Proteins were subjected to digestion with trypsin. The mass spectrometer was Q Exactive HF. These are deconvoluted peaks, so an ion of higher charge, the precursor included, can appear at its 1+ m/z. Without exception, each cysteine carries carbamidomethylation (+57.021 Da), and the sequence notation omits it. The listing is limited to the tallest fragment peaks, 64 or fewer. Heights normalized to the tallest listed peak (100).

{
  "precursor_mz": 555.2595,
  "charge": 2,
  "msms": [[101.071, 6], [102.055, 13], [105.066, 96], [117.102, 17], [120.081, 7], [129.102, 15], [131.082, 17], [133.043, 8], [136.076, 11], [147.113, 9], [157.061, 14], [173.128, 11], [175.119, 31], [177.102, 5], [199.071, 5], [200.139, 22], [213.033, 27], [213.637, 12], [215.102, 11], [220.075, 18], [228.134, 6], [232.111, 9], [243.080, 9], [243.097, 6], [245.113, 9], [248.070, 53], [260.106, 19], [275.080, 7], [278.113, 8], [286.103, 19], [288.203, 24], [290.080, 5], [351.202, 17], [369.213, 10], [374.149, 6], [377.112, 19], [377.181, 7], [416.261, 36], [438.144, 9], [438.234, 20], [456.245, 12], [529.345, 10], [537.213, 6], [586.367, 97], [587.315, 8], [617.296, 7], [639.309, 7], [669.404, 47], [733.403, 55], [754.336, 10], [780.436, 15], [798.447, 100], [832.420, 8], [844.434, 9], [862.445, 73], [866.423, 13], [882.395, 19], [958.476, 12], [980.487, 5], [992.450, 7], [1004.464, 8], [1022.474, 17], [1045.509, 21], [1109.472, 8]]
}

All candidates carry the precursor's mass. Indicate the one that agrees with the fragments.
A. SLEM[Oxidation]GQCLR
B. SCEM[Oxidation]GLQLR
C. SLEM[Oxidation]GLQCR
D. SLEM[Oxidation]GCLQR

B

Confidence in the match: secure, 99%
Assignments: 101.071 immonium Q | 102.055 immonium E | 133.043 immonium C(cam) | 175.119 y1 | 220.075 a2 | 248.070 b2 | 288.203 y2 | 377.112 b3 | 416.261 y3 | 529.345 y4 | 586.367 y5 | 669.404 y6-CH4SO | 733.403 y6 | 798.447 y7-CH4SO | 844.434 y7-H2O | 862.445 y7 | 958.476 y8-CH4SO | 1004.464 y8-H2O | 1022.474 y8